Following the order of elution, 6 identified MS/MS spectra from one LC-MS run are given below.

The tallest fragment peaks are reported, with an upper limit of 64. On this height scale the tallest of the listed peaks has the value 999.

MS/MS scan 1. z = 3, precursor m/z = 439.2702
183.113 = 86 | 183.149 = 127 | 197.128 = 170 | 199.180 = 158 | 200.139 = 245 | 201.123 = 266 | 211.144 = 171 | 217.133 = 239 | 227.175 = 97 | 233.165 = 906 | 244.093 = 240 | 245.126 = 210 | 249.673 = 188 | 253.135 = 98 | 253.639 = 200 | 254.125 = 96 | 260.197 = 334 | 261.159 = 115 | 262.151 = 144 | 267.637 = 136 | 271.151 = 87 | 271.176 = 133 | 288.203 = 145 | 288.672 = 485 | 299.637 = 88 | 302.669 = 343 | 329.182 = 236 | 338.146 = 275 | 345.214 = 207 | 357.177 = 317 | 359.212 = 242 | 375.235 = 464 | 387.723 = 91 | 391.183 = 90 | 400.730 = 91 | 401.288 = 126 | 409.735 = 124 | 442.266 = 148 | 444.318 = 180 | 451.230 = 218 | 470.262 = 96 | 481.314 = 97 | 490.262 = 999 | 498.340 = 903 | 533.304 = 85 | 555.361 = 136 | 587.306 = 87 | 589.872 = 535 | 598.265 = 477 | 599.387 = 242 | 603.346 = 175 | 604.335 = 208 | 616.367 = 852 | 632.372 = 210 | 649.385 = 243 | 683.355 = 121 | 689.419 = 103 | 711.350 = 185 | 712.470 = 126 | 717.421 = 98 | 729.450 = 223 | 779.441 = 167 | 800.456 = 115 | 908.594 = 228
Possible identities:
- HNRPVLTPLIR 99%
Fragment ions:
ion	m/z
y4++	249.67
b4++	253.14
y2-NH3	271.18
y2	288.20
b5++	302.67
b6++	359.21
b3-NH3	391.18
b7-H2O++	400.73
y3	401.29
b7++	409.74
y4-NH3	481.31
y4	498.34
b5-NH3	587.31
y10++	589.87
y5	599.39
b5	604.34
a6	689.42
y6	712.47
b6	717.42
b7-H2O	800.46
y8	908.59
Further peaks fit a co-eluting peptide: AEHLM[Oxidation]LIDLSR [z=3] - y2 262.15, b3 338.15, y3 375.24, b4 451.23, y4 490.26, b5 598.27, y5 603.35, b6 711.35

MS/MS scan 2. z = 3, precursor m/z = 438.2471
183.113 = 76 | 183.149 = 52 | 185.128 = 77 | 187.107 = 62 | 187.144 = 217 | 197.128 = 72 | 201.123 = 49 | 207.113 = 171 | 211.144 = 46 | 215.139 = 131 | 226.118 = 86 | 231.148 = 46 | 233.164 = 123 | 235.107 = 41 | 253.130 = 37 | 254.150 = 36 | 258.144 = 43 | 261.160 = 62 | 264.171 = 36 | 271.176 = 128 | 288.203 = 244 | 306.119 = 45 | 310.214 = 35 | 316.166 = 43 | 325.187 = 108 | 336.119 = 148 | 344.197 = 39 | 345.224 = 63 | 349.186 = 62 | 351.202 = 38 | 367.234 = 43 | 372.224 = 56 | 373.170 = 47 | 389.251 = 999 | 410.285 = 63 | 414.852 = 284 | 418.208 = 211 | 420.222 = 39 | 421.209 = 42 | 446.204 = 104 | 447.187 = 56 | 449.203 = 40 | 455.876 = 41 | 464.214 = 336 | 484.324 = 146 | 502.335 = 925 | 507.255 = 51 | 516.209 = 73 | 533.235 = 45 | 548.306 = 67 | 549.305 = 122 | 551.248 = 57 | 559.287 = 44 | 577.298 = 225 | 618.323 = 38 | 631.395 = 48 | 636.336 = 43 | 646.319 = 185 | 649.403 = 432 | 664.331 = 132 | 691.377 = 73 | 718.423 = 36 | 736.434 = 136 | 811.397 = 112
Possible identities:
- KYGDISFLTLR 99%
Fragment ions:
ion	m/z
internal IS-H2O	183.11
internal LT-CO	187.14
internal LT-H2O	197.13
internal IS	201.12
internal SF-CO	207.11
internal LT	215.14
internal FL-CO	233.16
internal SF	235.11
internal FL	261.16
a2	264.17
y2-NH3	271.18
y2	288.20
internal YGD	336.12
b3	349.19
y3-NH3	372.22
internal GDIS	373.17
y3	389.25
b4-H2O	446.20
b4-NH3	447.19
internal YGDI	449.20
b4	464.21
y4-H2O	484.32
y4	502.34
a5	549.31
b5-H2O	559.29
b5	577.30
y5-H2O	631.40
a6	636.34
b6-H2O	646.32
y5	649.40
b6	664.33
y6-H2O	718.42
y6	736.43
b7	811.40

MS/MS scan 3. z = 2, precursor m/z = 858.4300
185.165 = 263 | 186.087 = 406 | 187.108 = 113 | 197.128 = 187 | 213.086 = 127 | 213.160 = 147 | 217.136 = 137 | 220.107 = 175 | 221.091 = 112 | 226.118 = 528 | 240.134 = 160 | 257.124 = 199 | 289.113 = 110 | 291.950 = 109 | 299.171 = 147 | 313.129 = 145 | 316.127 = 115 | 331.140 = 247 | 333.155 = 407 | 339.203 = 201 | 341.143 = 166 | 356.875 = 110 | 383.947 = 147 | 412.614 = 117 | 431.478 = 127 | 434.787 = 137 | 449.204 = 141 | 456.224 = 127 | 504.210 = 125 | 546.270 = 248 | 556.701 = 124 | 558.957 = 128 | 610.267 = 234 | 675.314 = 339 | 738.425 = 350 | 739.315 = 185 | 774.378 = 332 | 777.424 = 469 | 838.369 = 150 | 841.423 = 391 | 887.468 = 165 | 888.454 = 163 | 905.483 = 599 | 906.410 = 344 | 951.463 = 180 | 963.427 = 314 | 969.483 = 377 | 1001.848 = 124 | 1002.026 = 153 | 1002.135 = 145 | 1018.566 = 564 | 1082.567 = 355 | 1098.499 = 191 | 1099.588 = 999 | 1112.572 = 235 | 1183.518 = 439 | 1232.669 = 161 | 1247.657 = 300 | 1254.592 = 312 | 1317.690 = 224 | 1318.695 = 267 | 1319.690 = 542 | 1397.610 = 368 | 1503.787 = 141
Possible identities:
- NAFSDVIQGYSIM[Oxidation]VR 90%
Fragment ions:
ion	m/z
b2	186.09
b3-NH3	316.13
b3	333.16
y7-CH4SO	777.42
y7	841.42
y8-CH4SO	905.48
y8-H2O	951.46
y8	969.48
y9-CH4SO	1018.57
y9	1082.57
y11-CH4SO	1232.67
y12-CH4SO	1319.69
Further peaks fit a co-eluting peptide: WRDGYIDGYGVDPQLVEGM[Oxidation]AGMK [z=3] - y6 610.27, y7 739.32, b7 906.41, b8 963.43, b10 1183.52, b12 1397.61

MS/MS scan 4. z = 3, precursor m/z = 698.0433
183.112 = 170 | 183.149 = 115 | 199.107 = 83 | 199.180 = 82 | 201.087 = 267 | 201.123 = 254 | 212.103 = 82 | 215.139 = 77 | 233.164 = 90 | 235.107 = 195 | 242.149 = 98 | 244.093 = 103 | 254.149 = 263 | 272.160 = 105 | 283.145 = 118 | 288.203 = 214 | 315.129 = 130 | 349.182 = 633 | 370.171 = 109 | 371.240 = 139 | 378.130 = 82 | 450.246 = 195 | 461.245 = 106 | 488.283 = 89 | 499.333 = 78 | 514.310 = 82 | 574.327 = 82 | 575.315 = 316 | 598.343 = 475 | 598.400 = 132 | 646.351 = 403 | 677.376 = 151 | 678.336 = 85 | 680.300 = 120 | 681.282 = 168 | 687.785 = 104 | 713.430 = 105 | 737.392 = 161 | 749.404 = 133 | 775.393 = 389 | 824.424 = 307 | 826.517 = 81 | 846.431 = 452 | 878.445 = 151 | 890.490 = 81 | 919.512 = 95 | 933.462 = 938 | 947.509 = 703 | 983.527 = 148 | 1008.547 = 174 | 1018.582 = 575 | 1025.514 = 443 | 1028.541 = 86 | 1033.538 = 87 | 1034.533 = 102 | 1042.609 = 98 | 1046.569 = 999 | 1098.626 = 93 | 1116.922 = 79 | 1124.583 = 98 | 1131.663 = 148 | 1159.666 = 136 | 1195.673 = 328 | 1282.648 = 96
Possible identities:
- RPLFYVGGGVISAEASAELR 99%
Fragment ions:
ion	m/z
internal ISA-H2O	254.15
internal ISA	272.16
y2	288.20
y4	488.28
b4	514.31
y5	575.32
y6	646.35
b5	677.38
y7	775.39
y8	846.43
b8	890.49
a9	919.51
y9	933.46
b9	947.51
a10	1018.58
y10-H2O	1028.54
b10	1046.57
a11	1131.66
b11	1159.67

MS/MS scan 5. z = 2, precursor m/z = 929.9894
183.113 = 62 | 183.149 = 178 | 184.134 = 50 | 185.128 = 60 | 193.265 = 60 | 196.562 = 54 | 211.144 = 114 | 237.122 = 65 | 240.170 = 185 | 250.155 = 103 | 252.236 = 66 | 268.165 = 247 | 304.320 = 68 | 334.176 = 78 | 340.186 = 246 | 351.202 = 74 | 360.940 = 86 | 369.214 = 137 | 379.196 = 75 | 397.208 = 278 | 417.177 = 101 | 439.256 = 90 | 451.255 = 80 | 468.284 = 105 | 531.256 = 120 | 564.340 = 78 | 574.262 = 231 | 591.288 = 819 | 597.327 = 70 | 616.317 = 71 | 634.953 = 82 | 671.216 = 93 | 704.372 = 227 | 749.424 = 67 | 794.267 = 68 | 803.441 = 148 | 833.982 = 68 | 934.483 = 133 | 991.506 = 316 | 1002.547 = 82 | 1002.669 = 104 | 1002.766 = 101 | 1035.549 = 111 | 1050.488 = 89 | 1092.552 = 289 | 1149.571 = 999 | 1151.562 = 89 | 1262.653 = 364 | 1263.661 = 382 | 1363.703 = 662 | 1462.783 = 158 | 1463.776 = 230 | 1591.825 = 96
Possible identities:
- GPLEVTIGTGMVIPGFDR 99%
Fragment ions:
ion	m/z
internal PL-CO	183.15
internal PL	211.14
a3	240.17
b3-H2O	250.16
b3	268.17
internal PLE	340.19
a4	369.21
b4-H2O	379.20
b4	397.21
internal PGFD	417.18
internal PLEV	439.26
y5-NH3	574.26
y5	591.29
b6	597.33
y6	704.37
b8-H2O	749.42
y7	803.44
y8	934.48
y9	991.51
y10	1092.55
y11	1149.57
y12	1262.65
y12 M+1	1263.66
y13	1363.70
y14	1462.78
y14 M+1	1463.78
y15	1591.83

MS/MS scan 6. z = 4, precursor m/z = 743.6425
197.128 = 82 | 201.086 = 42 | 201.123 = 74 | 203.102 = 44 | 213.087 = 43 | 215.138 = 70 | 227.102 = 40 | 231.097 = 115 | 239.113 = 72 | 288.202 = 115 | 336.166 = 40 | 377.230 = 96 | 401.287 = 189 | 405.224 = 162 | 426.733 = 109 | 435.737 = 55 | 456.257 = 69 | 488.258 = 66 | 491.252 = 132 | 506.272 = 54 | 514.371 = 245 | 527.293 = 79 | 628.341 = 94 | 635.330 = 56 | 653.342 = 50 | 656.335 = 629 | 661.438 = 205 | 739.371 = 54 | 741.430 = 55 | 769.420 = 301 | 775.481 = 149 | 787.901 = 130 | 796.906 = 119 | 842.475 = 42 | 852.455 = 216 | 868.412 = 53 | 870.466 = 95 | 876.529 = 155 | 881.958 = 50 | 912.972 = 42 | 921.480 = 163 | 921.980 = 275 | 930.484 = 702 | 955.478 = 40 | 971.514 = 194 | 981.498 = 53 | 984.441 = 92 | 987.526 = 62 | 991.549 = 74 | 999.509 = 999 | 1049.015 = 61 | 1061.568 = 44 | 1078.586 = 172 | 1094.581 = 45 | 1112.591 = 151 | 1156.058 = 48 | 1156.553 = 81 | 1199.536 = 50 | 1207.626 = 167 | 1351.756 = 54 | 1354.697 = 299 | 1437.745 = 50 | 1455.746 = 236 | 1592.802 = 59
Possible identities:
- GRIEAELTEIPGIHTFESDTNFLIIR 99%
Fragment ions:
ion	m/z
internal LT-H2O	197.13
internal EA	201.09
internal TE-CO	203.10
internal TE-H2O	213.09
internal LT	215.14
internal TE	231.10
internal HT	239.11
y2	288.20
y3	401.29
internal PGIH	405.22
b8-H2O++	426.73
b8++	435.74
b4	456.26
b9-H2O++	491.25
b14+++	506.27
y4	514.37
b5	527.29
a6	628.34
internal PGIHTF	653.34
b6	656.34
y5	661.44
b7	769.42
y6	775.48
y13-H2O++	787.90
y13++	796.91
a8	842.48
b8-H2O	852.46
b8	870.47
y7	876.53
y15++	881.96
y16-H2O++	921.48
y16-NH3++	921.98
y16++	930.48
a9	971.51
b9-H2O	981.50
y8	991.55
b9	999.51
y9-NH3	1061.57
y9	1078.59
b10-H2O	1094.58
b10	1112.59
b21++	1156.06
b21++ M+1	1156.55
y10	1207.63
y11	1354.70
y12-H2O	1437.75
y12	1455.75
y13	1592.80

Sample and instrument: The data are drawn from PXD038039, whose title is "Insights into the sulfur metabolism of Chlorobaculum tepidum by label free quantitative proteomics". The sample originates from Chlorobaculum tepidum TLS. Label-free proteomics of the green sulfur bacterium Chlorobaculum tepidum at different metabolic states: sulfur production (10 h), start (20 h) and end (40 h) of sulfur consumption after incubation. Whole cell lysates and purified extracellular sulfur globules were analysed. Recorded for this sample: material: whole cell lysate; time: 20 hours post incubation. Protease for the digest: trypsin. Ion dissociation was performed by HCD.